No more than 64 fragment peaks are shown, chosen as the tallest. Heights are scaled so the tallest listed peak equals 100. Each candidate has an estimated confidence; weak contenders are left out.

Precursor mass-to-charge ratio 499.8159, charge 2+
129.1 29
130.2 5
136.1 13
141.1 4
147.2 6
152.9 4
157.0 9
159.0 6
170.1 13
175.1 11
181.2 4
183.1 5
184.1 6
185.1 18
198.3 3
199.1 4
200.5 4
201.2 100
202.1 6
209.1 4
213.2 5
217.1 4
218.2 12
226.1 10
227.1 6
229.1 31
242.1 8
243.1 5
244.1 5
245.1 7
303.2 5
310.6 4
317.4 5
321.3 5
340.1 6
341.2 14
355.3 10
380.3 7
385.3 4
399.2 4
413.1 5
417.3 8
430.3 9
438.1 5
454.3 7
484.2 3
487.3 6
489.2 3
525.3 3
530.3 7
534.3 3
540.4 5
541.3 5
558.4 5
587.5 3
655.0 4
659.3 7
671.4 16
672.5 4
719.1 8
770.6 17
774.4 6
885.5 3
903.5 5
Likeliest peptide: DLVLQLVAK
Est. probability: 0.99
Other possibilities: none in contention
Modified residues: none | Theoretical neutral mass: 997.6172 Da | Share of listed intensity explained: 42% | Backbone bonds with an ion: 7 of 8 | From protein: Alpha-methylacyl-CoA racemase (MSMEI_5050, I7GEX0) | Measured neutral mass: 997.617 Da
Assigned peaks: a2 201.2; b2 229.1; y1-H2O 129.1; y7 770.6; y6 671.4; y2 218.2; y4 430.3; y1 147.2; y5 558.4; y3 317.4; y6 isotope 672.5

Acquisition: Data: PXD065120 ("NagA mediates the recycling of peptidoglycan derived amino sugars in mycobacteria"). Sampled organism(s): Mycolicibacterium smegmatis. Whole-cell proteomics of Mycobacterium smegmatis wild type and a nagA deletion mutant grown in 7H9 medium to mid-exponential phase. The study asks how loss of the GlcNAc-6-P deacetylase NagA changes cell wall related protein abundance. Experimental condition: material: whole cells; medium: Middlebrook 7H9; time: mid-exponential phase (OD600 0.8); genotype: nagA deletion mutant. enzyme=trypsin. Measured on Orbitrap Fusion. Fragments were measured at unit resolution, so match them within 0.5 m/z.